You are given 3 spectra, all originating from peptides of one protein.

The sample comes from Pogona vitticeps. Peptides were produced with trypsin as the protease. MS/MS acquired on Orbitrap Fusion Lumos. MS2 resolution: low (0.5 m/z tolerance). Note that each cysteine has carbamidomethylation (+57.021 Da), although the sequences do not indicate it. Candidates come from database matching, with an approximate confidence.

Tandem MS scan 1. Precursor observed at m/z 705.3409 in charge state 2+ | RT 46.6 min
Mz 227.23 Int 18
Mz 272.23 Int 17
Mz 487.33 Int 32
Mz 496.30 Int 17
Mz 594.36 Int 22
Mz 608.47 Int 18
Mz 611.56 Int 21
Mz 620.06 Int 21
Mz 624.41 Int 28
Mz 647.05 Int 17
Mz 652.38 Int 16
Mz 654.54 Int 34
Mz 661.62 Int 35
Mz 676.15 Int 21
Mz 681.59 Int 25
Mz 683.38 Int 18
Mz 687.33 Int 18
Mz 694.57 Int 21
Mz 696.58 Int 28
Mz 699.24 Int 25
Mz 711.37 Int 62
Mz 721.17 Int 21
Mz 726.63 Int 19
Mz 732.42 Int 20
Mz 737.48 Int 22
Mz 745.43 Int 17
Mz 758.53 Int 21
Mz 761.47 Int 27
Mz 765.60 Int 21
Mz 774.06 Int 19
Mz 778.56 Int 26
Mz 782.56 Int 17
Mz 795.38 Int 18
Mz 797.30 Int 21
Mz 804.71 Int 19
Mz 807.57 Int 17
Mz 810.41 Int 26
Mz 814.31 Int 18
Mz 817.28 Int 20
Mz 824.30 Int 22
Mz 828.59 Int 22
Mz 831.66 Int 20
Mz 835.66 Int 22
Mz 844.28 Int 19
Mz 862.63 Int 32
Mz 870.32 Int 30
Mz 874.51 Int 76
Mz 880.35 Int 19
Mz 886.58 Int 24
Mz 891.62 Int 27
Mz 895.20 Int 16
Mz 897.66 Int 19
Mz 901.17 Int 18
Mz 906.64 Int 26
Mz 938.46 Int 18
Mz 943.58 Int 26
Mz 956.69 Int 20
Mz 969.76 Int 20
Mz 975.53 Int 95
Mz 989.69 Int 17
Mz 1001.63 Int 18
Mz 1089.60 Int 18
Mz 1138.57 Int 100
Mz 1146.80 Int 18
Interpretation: SAIYTYGSAAYSR (0.98)
Annotated peaks: 272.23: b3, 496.30: y4, 654.54: y6, 696.58: precursor-H2O²⁺, 711.37: y7, 874.51: y8, 975.53: y9, 1138.57: y10

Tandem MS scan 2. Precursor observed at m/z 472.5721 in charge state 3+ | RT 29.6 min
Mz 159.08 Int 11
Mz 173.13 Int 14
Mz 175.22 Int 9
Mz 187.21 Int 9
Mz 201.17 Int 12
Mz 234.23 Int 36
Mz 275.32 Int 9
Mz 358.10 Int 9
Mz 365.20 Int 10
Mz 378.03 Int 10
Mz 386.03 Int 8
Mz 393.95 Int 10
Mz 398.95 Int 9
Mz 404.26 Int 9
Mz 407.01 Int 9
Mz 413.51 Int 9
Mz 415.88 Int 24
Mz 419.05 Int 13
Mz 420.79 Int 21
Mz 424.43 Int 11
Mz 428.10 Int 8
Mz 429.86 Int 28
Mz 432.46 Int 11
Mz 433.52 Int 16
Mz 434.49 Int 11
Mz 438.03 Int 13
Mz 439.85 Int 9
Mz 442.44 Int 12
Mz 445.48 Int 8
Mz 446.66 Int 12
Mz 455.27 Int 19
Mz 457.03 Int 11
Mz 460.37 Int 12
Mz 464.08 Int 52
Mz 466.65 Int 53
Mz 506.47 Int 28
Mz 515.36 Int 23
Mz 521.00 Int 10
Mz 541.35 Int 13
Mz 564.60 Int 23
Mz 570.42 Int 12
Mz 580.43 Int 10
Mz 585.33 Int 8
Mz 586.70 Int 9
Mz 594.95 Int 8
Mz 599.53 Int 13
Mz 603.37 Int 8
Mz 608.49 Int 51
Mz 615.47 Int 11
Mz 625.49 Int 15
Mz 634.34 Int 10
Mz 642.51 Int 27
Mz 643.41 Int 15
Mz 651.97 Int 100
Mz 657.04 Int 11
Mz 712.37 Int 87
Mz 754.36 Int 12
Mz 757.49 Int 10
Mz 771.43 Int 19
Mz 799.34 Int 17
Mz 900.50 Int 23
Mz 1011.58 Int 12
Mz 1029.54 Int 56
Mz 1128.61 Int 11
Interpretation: ISSVEEETHEKK (0.99)
Annotated peaks: 173.13: a2, 201.17: b2, 275.32: y2, 404.26: y3, 466.65: precursor-H2O³⁺, 515.36: y8²⁺, 541.35: y4, 608.49: y10²⁺, 642.51: y5, 643.41: y5 iso1, 651.97: y11²⁺, 771.43: y6, 900.50: y7, 1029.54: y8, 1128.61: y9

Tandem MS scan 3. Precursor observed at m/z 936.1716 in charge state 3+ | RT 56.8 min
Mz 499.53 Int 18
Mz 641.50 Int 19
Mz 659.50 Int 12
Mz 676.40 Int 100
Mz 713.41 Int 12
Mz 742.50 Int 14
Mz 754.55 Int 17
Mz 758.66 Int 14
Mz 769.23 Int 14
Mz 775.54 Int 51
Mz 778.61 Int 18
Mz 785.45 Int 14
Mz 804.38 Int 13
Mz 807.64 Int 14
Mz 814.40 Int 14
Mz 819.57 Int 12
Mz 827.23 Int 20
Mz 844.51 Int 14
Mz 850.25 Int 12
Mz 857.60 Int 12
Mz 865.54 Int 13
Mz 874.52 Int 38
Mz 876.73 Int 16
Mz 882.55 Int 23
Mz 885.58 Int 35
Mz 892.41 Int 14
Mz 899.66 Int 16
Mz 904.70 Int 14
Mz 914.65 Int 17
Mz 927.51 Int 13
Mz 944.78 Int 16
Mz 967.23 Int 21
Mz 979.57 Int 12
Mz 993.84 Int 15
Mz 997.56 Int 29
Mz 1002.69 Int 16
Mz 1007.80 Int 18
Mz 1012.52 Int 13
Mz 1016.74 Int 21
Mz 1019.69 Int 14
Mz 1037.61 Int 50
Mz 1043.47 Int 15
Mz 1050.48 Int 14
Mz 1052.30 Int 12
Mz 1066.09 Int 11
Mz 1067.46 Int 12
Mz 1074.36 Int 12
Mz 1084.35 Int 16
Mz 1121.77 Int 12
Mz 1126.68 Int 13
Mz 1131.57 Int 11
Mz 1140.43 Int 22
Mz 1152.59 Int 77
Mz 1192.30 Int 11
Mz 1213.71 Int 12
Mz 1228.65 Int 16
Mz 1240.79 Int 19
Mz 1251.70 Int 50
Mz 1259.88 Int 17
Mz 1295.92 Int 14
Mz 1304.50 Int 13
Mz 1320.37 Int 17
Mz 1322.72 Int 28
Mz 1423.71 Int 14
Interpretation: AKQSLLLEEKENTAVDYVVPVFTGR (0.99)
Annotated peaks: 641.50: b6, 676.40: y6, 754.55: b7, 775.54: y7, 778.61: b14²⁺, 865.54: b8-H2O, 874.52: y8, 885.58: b16²⁺, 967.23: b17²⁺, 1012.52: b9, 1016.74: b18²⁺, 1037.61: y9, 1066.09: b19²⁺, 1140.43: y20²⁺, 1152.59: y10, 1251.70: y11, 1304.50: y23²⁺, 1322.72: y12, 1423.71: y13

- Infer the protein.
  Myomesin-1 isoform X1 (MYOM1, A0ABM5GB75).